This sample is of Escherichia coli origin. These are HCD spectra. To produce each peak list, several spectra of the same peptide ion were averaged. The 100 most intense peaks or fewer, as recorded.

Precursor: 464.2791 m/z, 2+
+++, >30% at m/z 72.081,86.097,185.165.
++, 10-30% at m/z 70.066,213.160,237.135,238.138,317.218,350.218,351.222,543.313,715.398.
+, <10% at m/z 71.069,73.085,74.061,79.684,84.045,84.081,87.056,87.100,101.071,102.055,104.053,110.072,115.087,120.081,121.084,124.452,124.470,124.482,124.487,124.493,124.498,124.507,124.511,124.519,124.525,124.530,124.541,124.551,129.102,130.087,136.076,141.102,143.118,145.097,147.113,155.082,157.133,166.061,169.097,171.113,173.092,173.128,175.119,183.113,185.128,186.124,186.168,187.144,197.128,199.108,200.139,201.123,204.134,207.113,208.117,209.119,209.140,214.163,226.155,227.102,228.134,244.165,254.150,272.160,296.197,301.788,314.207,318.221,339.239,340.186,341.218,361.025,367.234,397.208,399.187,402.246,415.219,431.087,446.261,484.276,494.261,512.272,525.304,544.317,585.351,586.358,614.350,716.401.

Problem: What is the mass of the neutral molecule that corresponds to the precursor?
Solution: The m/z less the proton mass (1.00728), all multiplied by 2, is 926.544 Da.

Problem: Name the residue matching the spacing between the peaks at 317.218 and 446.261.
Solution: Gap: 129.043 | Match: glutamate (E) | Residue mass: 129.043

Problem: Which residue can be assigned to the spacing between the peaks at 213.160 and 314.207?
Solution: Gap of 101.047 observed, consistent with residue mass 101.048 for threonine (T).

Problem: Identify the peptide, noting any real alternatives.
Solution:
#1 LVTAPELGK (99%)

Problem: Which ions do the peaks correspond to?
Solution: 86.097 -> imm. L/I, 185.165 -> a2, 72.081 -> imm. V, 543.313 -> y5, 213.160 -> b2, 70.066 -> imm. P, 317.218 -> y3, 715.398 -> y7, 227.102 -> PE internal, 340.186 -> PEL internal, 544.317 -> y5 isotope, 129.102 -> y1-H2O, 186.168 -> a2 isotope, 147.113 -> y1, 204.134 -> y2, 84.081 -> imm. K-NH3, 145.097 -> TA-CO internal, 143.118 -> LG-CO internal, 84.045 -> imm. E-H2O, 614.350 -> y6, 87.100 -> imm. L/I isotope, 173.092 -> TA internal, 102.055 -> imm. E, 716.401 -> y7 isotope, 399.187 -> TAPE internal, 171.113 -> LG internal, 130.087 -> y1-NH3, 74.061 -> imm. T, 314.207 -> b3, 296.197 -> b3-H2O, 525.304 -> y5-H2O, 397.208 -> PELG internal, 201.123 -> VT internal, 199.108 -> PE-CO internal, 169.097 -> AP internal, 173.128 -> VT-CO internal, 141.102 -> AP-CO internal, 272.160 -> y5++, 155.082 -> TA-H2O internal, 183.113 -> VT-H2O internal, 214.163 -> b2 isotope, 73.085 -> imm. V isotope, 446.261 -> y4, 367.234 -> b4-H2O, 71.069 -> imm. P isotope, 318.221 -> y3 isotope, 186.124 -> y2-H2O